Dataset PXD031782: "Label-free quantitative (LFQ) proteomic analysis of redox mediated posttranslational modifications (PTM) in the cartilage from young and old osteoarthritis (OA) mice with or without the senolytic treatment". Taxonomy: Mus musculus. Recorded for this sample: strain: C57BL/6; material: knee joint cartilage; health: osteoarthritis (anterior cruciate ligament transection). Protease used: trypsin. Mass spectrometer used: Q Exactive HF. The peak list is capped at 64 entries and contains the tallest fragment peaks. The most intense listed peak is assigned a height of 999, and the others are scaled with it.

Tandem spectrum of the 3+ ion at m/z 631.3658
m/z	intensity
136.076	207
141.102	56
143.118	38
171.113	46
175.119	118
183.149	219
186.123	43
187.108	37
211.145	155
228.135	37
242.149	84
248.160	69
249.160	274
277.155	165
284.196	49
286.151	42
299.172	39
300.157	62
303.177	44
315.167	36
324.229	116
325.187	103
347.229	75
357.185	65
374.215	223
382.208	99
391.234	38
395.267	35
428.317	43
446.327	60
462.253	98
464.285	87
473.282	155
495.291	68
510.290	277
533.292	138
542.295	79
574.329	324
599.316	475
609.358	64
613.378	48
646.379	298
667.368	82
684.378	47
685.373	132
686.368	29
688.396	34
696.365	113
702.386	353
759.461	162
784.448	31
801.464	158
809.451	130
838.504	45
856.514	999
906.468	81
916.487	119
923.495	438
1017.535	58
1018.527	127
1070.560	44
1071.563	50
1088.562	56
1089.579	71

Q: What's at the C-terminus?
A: The residue is lysine (K).

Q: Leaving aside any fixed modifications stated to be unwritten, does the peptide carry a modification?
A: Yes. Modification entry: carbamidomethylation on the N-terminus.

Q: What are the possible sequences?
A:
1. [Carbamidomethyl]-KEGGLGPLNIPLLADVTK | probable

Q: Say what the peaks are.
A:
143.118,internal GL-CO
171.113,internal GL
183.149,internal PL-CO
186.123,b1
211.145,internal PL
228.135,internal LN
248.160,y2
300.157,b6(2+)
315.167,b2
324.229,internal IPL
325.187,internal PLN
347.229,y3
382.208,internal GPLN
395.267,internal PLLA
462.253,y4
510.290,internal PLLAD
533.292,y5
542.295,b5
599.316,b6
609.358,internal PLLADV
646.379,y6
696.365,b7
759.461,y7
809.451,b8
838.504,y8-H2O
856.514,y8
906.468,b9-NH3
923.495,b9

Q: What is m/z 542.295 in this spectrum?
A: The peak at m/z 542.295 comes from b5, that is, the first 5 residues (KEGGL), charge 1+.